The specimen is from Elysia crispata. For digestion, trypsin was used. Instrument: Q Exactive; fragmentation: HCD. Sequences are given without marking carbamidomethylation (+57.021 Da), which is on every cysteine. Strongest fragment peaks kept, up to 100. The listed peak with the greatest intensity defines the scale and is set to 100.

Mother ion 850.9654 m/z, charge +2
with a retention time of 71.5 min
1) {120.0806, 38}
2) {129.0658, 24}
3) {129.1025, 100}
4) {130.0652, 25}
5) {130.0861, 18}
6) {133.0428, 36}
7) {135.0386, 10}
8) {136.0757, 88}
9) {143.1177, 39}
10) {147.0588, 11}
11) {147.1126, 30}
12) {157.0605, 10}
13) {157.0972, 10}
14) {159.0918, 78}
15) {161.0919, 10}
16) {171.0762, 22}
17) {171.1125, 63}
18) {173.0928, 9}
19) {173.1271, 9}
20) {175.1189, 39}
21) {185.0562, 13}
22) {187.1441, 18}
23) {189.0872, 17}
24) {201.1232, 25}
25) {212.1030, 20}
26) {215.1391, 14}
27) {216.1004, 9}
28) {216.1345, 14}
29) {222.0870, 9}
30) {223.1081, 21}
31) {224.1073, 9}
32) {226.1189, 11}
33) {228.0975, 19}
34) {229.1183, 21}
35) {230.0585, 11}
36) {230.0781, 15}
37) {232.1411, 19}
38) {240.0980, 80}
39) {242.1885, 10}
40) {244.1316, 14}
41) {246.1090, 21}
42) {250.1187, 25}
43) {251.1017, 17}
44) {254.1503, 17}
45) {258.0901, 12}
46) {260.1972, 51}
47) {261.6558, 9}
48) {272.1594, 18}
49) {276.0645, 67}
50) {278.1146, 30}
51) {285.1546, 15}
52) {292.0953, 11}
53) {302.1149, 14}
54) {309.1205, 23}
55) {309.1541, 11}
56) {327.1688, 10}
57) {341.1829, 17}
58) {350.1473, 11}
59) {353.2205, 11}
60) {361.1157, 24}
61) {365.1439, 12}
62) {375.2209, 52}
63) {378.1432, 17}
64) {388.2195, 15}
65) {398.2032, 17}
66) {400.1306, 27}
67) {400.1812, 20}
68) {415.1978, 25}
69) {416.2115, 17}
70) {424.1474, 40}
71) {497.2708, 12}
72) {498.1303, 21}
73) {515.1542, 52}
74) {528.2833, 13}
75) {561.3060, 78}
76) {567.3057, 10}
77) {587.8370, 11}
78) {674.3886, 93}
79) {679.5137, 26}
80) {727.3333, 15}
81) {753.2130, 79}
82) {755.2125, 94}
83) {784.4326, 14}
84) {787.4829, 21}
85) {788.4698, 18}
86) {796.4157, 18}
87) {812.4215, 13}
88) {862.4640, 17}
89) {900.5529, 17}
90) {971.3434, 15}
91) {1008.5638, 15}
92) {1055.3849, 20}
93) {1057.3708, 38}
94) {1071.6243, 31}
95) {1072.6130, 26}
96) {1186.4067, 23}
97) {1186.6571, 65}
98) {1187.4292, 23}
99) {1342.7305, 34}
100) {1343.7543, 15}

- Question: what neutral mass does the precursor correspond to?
  1699.916 Da = 2 × (m/z − 1.00728).

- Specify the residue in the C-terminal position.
  Lysine, K.

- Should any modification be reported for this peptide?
  No reportable modification.

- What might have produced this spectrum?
  VATSGVDGNLILWDLK
Match probability: 99%

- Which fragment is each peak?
  129.1025: y1-H2O
674.3886: y5
159.0918: immonium W
561.3060: y4
1186.6571: y10
171.1125: b2
375.2209: y3
260.1972: y2
143.1177: a2
1342.7305: y12
1071.6243: y9
147.1126: y1
415.1978: internal LWD
787.4829: y6
246.1090: internal TSG
400.1812: internal DGNL
228.0975: internal TSG-H2O
130.0861: y1-NH3
272.1594: b3
900.5529: y7
341.1829: b4-H2O
398.2032: b5-H2O
254.1503: b3-H2O
416.2115: b5
388.2195: a5
285.1546: internal GNL
528.2833: internal ILWD
497.2708: b6-H2O